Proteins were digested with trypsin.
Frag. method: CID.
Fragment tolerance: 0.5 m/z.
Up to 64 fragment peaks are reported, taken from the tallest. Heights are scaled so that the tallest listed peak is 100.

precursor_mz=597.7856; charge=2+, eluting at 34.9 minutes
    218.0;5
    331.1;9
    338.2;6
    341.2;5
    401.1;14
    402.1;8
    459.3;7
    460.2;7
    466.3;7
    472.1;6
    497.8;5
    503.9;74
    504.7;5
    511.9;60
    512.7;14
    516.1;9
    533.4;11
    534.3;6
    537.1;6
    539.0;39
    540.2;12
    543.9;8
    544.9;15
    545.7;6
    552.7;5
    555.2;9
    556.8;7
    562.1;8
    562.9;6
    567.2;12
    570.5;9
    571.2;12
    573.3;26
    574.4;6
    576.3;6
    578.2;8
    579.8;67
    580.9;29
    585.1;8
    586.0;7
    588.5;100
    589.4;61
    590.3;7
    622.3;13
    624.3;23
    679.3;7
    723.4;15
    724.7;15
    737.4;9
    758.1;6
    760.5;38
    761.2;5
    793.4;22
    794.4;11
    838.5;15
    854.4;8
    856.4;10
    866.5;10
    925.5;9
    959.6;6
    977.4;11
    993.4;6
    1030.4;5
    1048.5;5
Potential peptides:
1) DGPSDTYQLAK (firm)
Modifications: none; Formula: C51H79N13O20; Intensity explained: 31%; Backbone bonds with an ion: 9 of 10; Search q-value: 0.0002; Observed mass: 1193.557 Da; Residues whose order the peaks leave open: D1-G2
Matched peaks: 588.5 [prec-H2O 2+], 511.9 [y9 2+], 573.3 [b6], 838.5 [y7], 723.4 [y6], 622.3 [y5], 977.4 [b9], 331.1 [y3], 555.2 [b6-H2O], 925.5 [y8], 459.3 [y4], 574.4 [b6 isotope], 959.6 [b9-H2O], 472.1 [b5], 218.0 [y2], 1048.5 [b10]